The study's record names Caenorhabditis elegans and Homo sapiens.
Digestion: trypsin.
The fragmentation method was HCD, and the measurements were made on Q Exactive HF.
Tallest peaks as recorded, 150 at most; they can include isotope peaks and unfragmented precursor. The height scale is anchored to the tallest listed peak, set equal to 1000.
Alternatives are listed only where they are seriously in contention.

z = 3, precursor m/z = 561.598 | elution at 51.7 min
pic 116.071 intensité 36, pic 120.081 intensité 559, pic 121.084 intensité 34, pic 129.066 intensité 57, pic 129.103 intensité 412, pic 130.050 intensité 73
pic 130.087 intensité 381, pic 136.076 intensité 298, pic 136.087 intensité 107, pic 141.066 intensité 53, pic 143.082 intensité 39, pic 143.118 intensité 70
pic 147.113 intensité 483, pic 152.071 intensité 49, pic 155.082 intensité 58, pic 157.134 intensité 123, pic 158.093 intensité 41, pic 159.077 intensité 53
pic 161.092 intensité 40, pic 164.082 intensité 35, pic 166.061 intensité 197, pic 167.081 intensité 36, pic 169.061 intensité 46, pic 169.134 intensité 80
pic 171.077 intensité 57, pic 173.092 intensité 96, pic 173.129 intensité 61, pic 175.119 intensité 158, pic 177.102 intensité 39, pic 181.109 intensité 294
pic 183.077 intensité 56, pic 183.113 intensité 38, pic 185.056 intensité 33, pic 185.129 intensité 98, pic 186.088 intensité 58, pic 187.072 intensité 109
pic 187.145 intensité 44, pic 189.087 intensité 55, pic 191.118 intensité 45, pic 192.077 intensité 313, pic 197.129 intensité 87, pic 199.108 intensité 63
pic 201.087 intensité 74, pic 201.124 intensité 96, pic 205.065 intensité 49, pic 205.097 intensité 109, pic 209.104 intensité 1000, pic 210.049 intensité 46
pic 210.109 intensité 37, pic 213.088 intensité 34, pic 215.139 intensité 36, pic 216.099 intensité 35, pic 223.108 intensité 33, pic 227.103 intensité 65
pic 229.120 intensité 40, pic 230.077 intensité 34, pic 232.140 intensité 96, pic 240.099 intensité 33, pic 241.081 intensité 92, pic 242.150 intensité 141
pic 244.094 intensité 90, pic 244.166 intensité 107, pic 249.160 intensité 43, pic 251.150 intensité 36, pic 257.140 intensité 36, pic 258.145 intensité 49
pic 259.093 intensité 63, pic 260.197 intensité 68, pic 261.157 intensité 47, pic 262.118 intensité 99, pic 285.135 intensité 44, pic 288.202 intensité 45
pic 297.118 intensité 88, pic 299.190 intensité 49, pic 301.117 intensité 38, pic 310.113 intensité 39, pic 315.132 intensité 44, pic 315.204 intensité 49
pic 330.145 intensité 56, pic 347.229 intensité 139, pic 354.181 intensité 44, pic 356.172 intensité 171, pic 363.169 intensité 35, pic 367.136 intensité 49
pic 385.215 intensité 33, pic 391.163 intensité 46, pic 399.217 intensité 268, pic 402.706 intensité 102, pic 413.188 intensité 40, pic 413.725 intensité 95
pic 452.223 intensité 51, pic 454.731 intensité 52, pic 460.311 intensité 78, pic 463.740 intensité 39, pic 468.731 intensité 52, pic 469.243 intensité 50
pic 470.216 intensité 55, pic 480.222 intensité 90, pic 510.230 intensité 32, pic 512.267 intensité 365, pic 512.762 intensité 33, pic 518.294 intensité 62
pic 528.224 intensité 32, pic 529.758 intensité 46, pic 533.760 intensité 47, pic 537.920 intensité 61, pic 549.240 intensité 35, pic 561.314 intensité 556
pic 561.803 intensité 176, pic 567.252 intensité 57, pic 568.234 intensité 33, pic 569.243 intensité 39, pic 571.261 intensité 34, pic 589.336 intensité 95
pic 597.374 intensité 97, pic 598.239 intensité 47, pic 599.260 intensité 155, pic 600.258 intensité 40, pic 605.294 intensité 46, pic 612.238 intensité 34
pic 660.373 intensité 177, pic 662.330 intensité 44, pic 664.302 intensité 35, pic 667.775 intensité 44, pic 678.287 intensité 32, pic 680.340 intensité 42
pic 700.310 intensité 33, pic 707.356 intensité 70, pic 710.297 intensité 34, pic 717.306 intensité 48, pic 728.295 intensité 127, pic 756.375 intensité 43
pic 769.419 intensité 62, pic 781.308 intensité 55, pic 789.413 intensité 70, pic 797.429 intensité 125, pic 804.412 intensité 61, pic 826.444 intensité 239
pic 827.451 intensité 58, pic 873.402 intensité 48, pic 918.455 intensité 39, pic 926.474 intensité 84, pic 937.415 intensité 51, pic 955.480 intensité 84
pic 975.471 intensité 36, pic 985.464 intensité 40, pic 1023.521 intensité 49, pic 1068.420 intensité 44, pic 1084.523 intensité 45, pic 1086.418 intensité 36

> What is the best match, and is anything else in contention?
1. AHFGGEEEGGDHLSIK (0.99)

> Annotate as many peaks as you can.
- immonium F, 120.081
- immonium F isotope, 121.084
- y1-H2O, 129.103
- y1-NH3, 130.087
- y1, 147.113
- a2, 181.109
- b2, 209.104
- b2 isotope, 210.109
- int. GGD, 230.077
- int. GGE, 244.094
- y2, 260.197
- int. FGG, 262.118
- y5^2+, 299.190
- int. GDH, 310.113
- y3, 347.229
- b3, 356.172
- int. GGDH, 367.136
- y7^2+, 385.215
- int. FGGE, 391.163
- y8^2+, 413.725
- y4, 460.311
- y9-H2O^2+, 469.243
- b5, 470.216
- y10-H2O^2+, 533.760
- y15^3+, 537.920
- a6, 571.261
- y5, 597.374
- b6, 599.260
- b6 isotope, 600.258
- b12^2+, 612.238
- a7, 700.310
- b7-H2O, 710.297
- b7, 728.295
- y7, 769.419
- y8, 826.444
- y8 isotope, 827.451
- y9, 955.480
- y10, 1084.523
- b11, 1086.418